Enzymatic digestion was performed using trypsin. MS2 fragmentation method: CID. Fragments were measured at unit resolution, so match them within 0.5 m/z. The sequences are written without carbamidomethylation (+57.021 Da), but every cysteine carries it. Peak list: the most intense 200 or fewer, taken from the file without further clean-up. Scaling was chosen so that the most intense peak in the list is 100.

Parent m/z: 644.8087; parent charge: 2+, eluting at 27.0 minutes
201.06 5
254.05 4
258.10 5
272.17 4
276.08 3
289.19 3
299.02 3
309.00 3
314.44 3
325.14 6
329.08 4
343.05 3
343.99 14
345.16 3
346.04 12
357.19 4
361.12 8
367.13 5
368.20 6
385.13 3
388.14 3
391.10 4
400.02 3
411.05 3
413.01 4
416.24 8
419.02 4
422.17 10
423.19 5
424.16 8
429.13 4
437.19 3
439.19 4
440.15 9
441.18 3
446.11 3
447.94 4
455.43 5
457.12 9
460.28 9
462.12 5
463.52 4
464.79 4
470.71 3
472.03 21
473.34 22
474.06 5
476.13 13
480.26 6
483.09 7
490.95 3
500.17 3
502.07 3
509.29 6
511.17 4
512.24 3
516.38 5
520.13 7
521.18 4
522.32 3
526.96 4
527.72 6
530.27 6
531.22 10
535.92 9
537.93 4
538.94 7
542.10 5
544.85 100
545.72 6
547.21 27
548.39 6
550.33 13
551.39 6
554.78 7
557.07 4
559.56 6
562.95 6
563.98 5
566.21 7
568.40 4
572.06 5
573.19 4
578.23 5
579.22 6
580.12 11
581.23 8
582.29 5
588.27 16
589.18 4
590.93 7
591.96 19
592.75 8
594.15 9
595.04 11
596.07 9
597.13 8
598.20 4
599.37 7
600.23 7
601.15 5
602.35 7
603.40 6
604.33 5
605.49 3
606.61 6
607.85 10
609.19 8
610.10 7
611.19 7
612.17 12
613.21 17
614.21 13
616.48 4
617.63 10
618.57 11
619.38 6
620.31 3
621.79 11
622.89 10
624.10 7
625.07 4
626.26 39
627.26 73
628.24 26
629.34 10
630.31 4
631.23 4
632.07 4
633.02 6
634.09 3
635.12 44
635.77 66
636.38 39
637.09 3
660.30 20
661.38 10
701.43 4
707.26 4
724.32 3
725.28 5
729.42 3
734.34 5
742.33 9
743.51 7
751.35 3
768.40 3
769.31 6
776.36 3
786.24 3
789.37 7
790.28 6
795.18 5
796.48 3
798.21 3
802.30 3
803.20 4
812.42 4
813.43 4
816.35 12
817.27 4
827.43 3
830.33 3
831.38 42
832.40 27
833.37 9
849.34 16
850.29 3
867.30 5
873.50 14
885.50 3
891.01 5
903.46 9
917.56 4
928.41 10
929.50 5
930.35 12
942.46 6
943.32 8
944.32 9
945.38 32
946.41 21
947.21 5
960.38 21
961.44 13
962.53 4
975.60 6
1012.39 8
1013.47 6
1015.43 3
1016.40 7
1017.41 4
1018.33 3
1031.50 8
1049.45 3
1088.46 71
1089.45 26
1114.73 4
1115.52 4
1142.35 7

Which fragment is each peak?
361.12 [y3 +GER] | 476.13 [y4 +D] | 547.21 [y5 +A] | 660.30 [y6 +I] | 789.37 [y7 +E] | 903.46 [y8 +N] | 960.38 [y9 +G] | 1088.46 [y11 +GA] | 544.85 [y11++] | 201.06 [b2 +TV] | 258.10 [b3 +G] | 329.08 [b4 +A] | 500.17 [b6 +GN] | 742.33 [b8 +EI] | 813.43 [b9 +A] | 928.41 [b10 +D] | 368.20 [b5-H2O] | 612.17 [b7-NH3] | 635.77 [parent-H2O++] | 548.39 [y5 M+1] | 661.38 [y6 M+1] | 929.50 [b10 M+1] | 961.44 [y9 M+1] | 1089.45 [y11 M+1]

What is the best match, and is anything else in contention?
TVGAGNEIADGER (near certain)

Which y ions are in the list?
y3, y4, y5, y6, y7, y8, y9 and y11.

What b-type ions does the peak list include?
b2, b3, b4, b6, b8, b9 and b10.

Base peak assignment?
That peak, m/z 544.85, is y11++: the last 11 residues (GAGNEIADGER), charge 2+.

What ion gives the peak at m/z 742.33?
The ion at m/z 742.33 is b8, corresponding to the first 8 residues (TVGAGNEI), charge 1+.